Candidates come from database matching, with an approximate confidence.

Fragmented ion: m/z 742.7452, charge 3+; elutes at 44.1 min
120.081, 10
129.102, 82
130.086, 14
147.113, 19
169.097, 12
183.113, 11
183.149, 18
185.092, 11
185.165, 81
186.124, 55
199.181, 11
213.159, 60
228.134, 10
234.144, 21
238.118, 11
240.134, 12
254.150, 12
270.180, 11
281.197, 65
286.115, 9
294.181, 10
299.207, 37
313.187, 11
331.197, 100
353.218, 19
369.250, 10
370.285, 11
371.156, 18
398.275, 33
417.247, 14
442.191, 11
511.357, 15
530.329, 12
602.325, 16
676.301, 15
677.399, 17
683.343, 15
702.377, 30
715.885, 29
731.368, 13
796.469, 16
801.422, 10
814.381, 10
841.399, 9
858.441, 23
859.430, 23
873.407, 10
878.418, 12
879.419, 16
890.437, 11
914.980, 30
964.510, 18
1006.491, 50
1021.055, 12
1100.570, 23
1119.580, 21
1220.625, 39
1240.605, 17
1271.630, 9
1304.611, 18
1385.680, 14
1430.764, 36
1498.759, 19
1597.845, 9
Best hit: GKLVINGNPITIFQERDPSK
Certainty: 0.99
Backbone bonds with an ion: 15 of 19 | Protein match: Glyceraldehyde-3-phosphate dehydrogenase (GAPDH, P04406) | Residues: 65-84 | Taxon: Homo sapiens | Neutral mass: 2225.214 Da | Order not shown by the fragments: G1-K2, G7-N8, P9-I10, R16-D17
Identified fragments:
120.081	immonium F
129.102	y1-H2O
130.086	y1-NH3
147.113	y1
169.097	b2-NH3
185.092	internal PS
185.165	internal LV-CO
186.124	b2
213.159	internal LV
228.134	internal IN
234.144	y2
281.197	b3-H2O
286.115	internal NGN
299.207	b3
313.187	y3-H2O
331.197	y3
398.275	b4
511.357	b5
602.325	y5
715.885	y12++
731.368	y6
796.469	b8
801.422	y14++
858.441	y15++
859.430	y7
914.980	y16++
964.510	y17++
1006.491	y8
1021.055	y18++
1119.580	y9
1220.625	y10
1430.764	y12

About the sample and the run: Origin (species): Homo sapiens. Which fragmentation method? HCD.